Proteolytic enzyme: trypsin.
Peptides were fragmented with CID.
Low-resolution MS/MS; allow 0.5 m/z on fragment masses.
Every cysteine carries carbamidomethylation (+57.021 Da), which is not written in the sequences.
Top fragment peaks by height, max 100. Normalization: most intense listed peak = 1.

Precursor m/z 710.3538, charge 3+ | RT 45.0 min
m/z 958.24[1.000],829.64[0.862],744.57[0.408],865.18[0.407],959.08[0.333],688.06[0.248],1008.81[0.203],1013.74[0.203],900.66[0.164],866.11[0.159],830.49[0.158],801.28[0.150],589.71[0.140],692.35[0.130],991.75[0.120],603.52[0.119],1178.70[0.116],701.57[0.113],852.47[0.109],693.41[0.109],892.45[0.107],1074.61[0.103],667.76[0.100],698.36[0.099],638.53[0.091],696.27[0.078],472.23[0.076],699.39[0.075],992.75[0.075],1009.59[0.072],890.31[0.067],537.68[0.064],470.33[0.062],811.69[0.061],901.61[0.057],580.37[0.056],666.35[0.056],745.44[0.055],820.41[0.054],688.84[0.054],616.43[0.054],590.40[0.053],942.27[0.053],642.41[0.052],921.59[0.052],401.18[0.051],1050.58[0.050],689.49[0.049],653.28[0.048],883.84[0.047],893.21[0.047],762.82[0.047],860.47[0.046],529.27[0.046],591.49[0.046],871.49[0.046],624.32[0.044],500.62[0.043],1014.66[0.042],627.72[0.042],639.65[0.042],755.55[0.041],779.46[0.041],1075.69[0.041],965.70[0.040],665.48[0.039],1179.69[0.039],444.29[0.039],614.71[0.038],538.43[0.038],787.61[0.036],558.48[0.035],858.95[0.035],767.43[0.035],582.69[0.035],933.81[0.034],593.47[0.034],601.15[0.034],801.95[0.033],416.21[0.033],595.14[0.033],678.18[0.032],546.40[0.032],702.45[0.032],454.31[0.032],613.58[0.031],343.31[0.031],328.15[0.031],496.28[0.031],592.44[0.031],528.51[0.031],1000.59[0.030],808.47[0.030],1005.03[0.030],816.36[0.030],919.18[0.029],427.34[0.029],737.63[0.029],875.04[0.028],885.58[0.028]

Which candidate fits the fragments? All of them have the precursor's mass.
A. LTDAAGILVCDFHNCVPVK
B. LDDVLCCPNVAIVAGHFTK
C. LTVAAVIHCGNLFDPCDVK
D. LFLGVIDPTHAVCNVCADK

The answer is A.

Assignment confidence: firm
Fragment ions: 958.24 y17++ | 829.64 y14++ | 744.57 y12++ | 865.18 y15++ | 688.06 y11++ | 1008.81 y18++ | 900.66 y16++ | 801.28 y13++ | 991.75 b18++ | 698.36 y6-H2O or b13-H2O++ | 638.53 y10++ | 472.23 b5 | 642.41 b7 | 401.18 b4 | 529.27 b6 | 343.31 y3 | 1000.59 y8